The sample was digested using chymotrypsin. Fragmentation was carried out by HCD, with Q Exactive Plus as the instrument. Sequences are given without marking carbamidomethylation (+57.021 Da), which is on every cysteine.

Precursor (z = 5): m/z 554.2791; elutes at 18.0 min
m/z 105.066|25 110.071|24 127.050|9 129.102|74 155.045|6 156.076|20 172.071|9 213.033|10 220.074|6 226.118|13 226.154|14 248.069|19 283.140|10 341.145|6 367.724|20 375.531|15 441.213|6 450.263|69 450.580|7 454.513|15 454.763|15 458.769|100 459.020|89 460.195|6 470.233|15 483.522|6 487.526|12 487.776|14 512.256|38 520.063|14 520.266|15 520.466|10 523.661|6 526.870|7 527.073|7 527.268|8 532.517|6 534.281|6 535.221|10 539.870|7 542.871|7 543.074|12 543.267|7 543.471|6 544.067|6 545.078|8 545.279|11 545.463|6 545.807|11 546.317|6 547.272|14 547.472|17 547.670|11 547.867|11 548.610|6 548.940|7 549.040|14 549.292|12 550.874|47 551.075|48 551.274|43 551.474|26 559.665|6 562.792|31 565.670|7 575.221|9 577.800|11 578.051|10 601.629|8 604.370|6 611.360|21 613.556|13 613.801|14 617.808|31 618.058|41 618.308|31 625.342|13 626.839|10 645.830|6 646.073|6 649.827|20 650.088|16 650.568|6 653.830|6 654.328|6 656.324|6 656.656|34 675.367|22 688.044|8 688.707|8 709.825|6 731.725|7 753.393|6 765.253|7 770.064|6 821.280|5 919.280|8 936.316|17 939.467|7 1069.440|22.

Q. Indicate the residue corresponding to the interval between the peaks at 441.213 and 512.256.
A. A difference of 71.043 is observed; it matches alanine (A), residue mass 71.037.

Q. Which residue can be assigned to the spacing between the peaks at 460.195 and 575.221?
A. The gap amounts to 115.026; the matching residue is aspartate (D) at residue mass 115.027.

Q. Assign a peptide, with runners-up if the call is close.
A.
- GNKCDMDDKRVVPKGKGEQIAREH | 99%

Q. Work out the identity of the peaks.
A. H immonium (110.071); b2-NH3 (155.045); y1 (156.076); b2 (172.071); b3-NH3 (283.140); y10^3 (375.531); y3 (441.213); y12^3 (450.580); b4 (460.195); y8^2 (470.233); y4 (512.256); y22^5 (520.063); y22^5 iso1 (520.266); y22^5 iso2 (520.466); y9^2 (534.281); y23^5 (542.871); y23^5 iso1 (543.074); b14^3 (548.610); b14^3 iso1 (548.940); prec-NH3^5 (550.874); prec-NH3^5 iso1 (551.075); prec-NH3^5 iso2 (551.274); prec-NH3^5 iso3 (551.474); y10^2 (562.792); b5 (575.221); y16^3 (611.360); y5 (625.342); y11^2 (626.839); y12^2 (675.367); y18^3 (688.044); b12^2 (709.825); y19^3 (731.725); y6 (753.393); y20^3 (770.064); b7 (821.280); b8-NH3 (919.280); b8 (936.316); y8 (939.467)